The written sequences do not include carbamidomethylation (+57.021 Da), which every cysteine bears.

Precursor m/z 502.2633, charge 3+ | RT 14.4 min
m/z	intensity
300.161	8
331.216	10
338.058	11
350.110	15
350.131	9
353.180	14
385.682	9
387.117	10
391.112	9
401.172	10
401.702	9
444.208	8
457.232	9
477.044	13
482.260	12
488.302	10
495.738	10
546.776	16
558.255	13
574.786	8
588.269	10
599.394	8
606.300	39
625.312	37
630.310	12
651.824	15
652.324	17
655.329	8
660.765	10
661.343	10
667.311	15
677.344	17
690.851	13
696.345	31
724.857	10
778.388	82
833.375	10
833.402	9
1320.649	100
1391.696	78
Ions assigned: y12 (1320.649), y13 (1391.696), y11 2+ (625.312), y13 2+ (696.345), y12-NH3 2+ (652.324), y12-H2O 2+ (651.824), y2 (331.216), y10 2+ (574.786)
Top candidate: LAATGELSSSQERR [0.90]
Mods: none
Mass error: +2.6 ppm
Matched intensity: 40%
Bonds covered: 5 of 13
Protein: RNA polymerase sigma factor RpoD (rpoD, Q57C32)
Location: 290-303
Taxon: Brucella abortus
Order not fixed by the main ion series: G5-E12

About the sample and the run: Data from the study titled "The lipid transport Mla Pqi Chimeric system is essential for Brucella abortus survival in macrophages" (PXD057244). The specimen is from Brucella abortus. Sample conditions: material: cell lysate; extract: Strep-tag affinity pull-down of MpcA (MagStrep XT beads). Digested with trypsin. The instrument in this experiment was timsTOF Pro.